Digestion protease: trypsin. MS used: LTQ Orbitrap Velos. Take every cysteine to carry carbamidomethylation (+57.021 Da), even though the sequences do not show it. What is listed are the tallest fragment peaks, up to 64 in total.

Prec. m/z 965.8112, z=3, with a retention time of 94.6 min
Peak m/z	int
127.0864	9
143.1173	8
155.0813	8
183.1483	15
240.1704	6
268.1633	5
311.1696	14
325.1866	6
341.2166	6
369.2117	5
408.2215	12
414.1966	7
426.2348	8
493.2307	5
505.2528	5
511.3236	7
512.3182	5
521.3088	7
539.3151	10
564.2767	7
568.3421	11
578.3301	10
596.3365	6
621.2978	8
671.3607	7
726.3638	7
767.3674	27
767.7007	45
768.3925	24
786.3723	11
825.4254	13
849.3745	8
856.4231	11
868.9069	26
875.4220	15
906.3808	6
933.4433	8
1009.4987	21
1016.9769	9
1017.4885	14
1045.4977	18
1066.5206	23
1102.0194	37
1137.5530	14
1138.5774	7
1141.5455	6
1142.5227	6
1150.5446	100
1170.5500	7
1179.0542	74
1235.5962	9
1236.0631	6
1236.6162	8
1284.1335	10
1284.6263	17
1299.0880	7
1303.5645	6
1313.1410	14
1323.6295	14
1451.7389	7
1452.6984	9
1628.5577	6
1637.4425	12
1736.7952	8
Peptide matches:
* GLTGPIGPP(+15.99)GPAGAP(+15.99)GDKGEAGPSGPP(+15.99)GPTGAR, probability 35%
Precursor neutral mass: 2894.412 Da
Marked peaks:
y8: 768.3925
y9: 825.4254
y11: 1009.4987
y11^2+: 505.2528
y12: 1066.5206
y13: 1137.5530
y15: 1323.6295
y16: 1451.7389
y16^2+: 726.3638
y19: 1736.7952
y19^2+: 868.9069
y23^2+: 1016.9769
y24^2+: 1045.4977
y25^2+: 1102.0194
y26^2+: 1150.5446
y27^2+: 1179.0542
y28^2+: 1235.5962
y29^2+: 1284.1335
y30^3+: 875.4220
b5: 426.2348
b6: 539.3151
b7: 596.3365
y26-H2O^2+: 1141.5455
y27-NH3^2+: 1170.5500
b4-H2O: 311.1696
b5-H2O: 408.2215
b6-H2O: 521.3088
b7-H2O: 578.3301
a2: 143.1173
a6: 511.3236
a7: 568.3421
GP-CO internal: 127.0864
GP internal: 155.0813
GPI internal: 268.1633
GPIG internal: 325.1866
LTGP internal: 369.2117
P(+15.99)GDK internal: 414.1966
y29^2+ isotope: 1284.6263